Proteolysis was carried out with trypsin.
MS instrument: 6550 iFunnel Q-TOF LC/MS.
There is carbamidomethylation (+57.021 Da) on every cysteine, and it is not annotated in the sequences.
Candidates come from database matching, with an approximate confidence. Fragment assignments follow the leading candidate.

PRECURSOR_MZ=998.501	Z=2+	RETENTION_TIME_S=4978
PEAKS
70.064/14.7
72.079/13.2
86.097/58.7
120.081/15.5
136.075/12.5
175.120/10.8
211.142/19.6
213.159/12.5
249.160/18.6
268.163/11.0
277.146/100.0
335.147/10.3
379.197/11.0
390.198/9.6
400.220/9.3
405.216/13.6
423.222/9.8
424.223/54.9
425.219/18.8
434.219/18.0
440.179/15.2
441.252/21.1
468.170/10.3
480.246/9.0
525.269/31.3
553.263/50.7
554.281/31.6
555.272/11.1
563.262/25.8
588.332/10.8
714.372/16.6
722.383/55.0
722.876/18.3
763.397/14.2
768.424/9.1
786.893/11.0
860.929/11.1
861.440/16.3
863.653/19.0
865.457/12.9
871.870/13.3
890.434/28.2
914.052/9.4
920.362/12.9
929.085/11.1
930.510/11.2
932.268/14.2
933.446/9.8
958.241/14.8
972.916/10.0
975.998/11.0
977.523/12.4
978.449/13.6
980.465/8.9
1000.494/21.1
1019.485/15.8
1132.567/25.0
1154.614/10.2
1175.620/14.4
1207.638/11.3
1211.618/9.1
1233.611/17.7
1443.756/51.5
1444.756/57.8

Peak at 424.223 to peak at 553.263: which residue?
Gap of 129.040 observed, consistent with residue mass 129.043 for glutamate (E).

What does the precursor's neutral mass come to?
That works out to 1994.987 Da: (m/z − 1.00728) × 2.

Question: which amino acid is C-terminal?
That is arginine (R).

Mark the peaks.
{"175.120": "y1", "335.147": "y2", "434.219": "y3", "563.262": "y4", "890.434": "y7", "1019.485": "y8", "1132.567": "y9", "1233.611": "y10", "1443.756": "y12", "722.383": "y12^2+", "786.893": "y13^2+", "424.223": "b3", "553.263": "b4", "763.397": "b6", "977.523": "b8", "933.446": "y15-17^2+", "249.160": "a2", "525.269": "a4", "211.142": "internal-PL", "213.159": "internal-VL", "440.179": "internal-YFE", "70.064": "Imm-P", "72.079": "Imm-V", "86.097": "Imm-L/I", "120.081": "Imm-F", "136.075": "Imm-Y", "1444.756": "y12 isotope"}

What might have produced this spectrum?
LYFEPLTLEDVLEVCR, 99%